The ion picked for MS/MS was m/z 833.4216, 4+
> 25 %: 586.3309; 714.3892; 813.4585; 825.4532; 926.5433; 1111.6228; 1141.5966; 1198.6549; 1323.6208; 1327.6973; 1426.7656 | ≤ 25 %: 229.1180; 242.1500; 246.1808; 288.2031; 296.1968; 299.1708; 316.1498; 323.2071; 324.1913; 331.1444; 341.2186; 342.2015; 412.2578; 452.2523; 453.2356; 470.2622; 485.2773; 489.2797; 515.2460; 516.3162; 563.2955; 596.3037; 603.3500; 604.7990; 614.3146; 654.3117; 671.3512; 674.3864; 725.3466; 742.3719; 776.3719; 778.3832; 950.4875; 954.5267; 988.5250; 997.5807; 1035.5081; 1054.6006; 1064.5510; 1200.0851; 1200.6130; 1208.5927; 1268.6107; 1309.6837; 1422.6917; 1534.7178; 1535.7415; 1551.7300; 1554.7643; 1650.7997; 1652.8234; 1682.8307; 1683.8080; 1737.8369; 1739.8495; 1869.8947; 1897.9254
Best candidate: LISQTGPVHAPIFTMSVEVDGSNFEASGPSKK (prob. 0.90)
Calculated mass: 3329.6602 Da | Intensity explained: 17% | Bonds covered: 12 of 31 | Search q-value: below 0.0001
Peak assignments:
- 516.32: y5
- 603.35: y6 +S
- 674.39: y7 +A
- 950.49: y9 +FE
- 1064.55: y10 +N
- 1208.59: y12 +GS
- 604.80: y12^2
- 1323.62: y13 +D
- 1422.69: y14 +V
- 1551.73: y15 +E
- 776.37: y15^2
- 1650.80: y16 +V
- 1737.84: y17 +S
- 1035.51: y30^3
- 1534.72: y15-NH3
- 296.20: b3-H2O
- 316.15: int SVE

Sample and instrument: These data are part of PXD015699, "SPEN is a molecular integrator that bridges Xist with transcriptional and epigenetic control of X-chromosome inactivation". Sample from Mus musculus. The protease used was trypsin. Acquired on Q Exactive HF-X with HCD.